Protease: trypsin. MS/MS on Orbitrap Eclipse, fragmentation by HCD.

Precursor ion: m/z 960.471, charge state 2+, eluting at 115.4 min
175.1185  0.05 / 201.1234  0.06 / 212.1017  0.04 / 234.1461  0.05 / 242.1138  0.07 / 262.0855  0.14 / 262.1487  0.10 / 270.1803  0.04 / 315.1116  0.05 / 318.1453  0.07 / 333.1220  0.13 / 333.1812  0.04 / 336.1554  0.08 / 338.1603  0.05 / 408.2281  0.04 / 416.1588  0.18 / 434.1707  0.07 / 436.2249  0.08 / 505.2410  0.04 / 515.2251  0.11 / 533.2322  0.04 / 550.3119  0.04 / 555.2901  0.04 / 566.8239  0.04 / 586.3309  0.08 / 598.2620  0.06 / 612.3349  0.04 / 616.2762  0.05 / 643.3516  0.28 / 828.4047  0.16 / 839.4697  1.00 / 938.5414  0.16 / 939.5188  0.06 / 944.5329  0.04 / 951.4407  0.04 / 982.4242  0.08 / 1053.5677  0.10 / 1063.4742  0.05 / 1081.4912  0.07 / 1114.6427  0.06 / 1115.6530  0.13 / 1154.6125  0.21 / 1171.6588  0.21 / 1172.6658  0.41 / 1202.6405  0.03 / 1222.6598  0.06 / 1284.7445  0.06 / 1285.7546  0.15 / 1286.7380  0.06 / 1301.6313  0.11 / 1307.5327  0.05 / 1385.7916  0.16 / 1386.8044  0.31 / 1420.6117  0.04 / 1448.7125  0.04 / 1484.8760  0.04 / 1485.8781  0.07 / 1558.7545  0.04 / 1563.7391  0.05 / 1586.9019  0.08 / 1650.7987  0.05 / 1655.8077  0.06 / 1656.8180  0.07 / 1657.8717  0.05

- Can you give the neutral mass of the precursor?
  The value is 1918.927 Da, the product of (m/z − 1.00728) and 2.

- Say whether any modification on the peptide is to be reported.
  Yes. To report: oxidation on M7.

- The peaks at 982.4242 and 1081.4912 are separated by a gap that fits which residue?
  Observed 99.0670, residue mass 99.0684, matched to valine (V).

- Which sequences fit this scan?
  GVLSDFM(+15.99)TDVPVGPGVASR (confidence 99%)

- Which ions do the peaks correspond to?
  175.12  y1
212.10  internal-GPG
262.15  y2
270.18  b3
586.33  y6
643.35  y7
839.47  y9
938.54  y10
982.42  b9
1053.57  y11
1063.47  b10-H2O
1081.49  b10
1154.61  y12
1301.63  y13
1448.71  y14
1563.74  y15
1650.80  y16